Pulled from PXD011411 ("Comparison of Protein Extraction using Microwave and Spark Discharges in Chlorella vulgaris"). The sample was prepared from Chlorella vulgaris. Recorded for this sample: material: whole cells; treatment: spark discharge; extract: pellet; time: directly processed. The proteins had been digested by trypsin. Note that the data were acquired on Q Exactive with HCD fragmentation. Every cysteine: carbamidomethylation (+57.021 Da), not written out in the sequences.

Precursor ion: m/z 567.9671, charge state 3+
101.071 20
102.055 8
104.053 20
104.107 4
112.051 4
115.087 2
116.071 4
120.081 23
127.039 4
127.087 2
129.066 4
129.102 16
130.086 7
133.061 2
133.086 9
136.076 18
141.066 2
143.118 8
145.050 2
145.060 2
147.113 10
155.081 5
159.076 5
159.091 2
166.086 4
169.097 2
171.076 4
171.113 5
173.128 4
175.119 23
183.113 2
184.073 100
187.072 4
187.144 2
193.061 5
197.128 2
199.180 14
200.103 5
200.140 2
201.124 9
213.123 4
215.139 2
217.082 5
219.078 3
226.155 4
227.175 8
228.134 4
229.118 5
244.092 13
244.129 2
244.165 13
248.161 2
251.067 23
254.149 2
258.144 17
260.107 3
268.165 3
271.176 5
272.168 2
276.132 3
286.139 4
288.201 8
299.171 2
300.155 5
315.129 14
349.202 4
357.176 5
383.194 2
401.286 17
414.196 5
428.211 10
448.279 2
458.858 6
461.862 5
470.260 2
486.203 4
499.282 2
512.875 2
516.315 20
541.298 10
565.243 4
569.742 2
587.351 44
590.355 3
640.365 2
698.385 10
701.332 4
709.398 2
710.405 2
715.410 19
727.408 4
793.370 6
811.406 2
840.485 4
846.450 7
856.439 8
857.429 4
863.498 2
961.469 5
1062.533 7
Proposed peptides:
- ILDQAVTDMQADLIR | 0.99
Calculated mass: 1700.8767 Da
Precursor mass error: +1.6 ppm
Intensity explained: 39%
Bonds covered: 12 of 14
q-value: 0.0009
Measured neutral mass: 1700.879 Da
Order not shown by the fragments: D3-Q4
Interpreted peaks: 101.071: imm(Q); 104.053: imm(M); 175.119: y1; 199.180: a2; 227.175: b2; 271.176: y2-NH3; 288.201: y2; 299.171: internal-QAV; 300.155: internal-ADL; 315.129: internal-DQA; 349.202: y6-H2O 2+; 357.176: internal-LDQ; 401.286: y3; 414.196: internal-DQAV; 428.211: internal-LDQA; 470.260: b4; 499.282: y4-NH3; 516.315: y4; 541.298: b5; 587.351: y5; 640.365: b6; 698.385: y6-NH3; 715.410: y6; 846.450: y7; 856.439: b8; 961.469: y8; 1062.533: y9